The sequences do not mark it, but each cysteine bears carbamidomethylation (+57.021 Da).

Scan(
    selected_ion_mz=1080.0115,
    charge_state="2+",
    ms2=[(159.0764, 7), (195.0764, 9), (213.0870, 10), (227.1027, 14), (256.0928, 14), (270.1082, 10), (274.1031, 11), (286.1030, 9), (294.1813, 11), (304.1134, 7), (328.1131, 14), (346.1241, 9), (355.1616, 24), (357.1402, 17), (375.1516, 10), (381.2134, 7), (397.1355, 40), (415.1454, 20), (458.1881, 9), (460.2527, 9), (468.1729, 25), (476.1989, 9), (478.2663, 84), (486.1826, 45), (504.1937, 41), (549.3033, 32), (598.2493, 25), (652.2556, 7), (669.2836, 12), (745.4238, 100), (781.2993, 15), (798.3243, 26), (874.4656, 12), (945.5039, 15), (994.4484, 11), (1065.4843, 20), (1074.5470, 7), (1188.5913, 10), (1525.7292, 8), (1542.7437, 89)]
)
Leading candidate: ETDSAIPEQNEAEPVAPSFK 0.99
Modifications: none
Share of listed intensity explained: 78%
Backbone bonds with an ion: 12 of 19
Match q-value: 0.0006
Precursor neutral mass: 2158.008 Da
Order not shown by the fragments: E1-D3, S4-A5, P7-Q9, P14-V15, F19-K20
Peak annotations: int SA 159.08, b(2)-H2O 213.09, int PE 227.10, int DSA-H2O 256.09, int DSA 274.10, int TDS-H2O 286.10, y(2) 294.18, int TDS 304.11, b(3)-H2O 328.11, b(3) 346.12, int PEQ 355.16, int TDSA 375.15, y(3) 381.21, b(4)-H2O 415.15, y(4)-H2O 460.25, a(5) 476.20, y(4) 478.27, b(5)-H2O 486.18, b(5) 504.19, y(5) 549.30, int PEQNE 598.25, int PEQNEA 669.28, y(7) 745.42, y(8) 874.47, y(9) 945.50, y(10) 1074.55, y(11) 1188.59, y(14)-NH3 1525.73, y(14) 1542.74

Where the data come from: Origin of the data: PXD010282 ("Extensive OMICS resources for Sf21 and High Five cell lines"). Species listed for the study: Spodoptera frugiperda and Trichoplusia ni. Experimental condition: strain: Sf21; material: cells; extract: tryptic peptides, high pH reversed-phase prefractionated; method: MaxQuant Andromeda peak list, HCD FTMS. Cleaved with trypsin. The peak lists were processed by MaxQuant, which moves fragments of known charge to their 1+ m/z.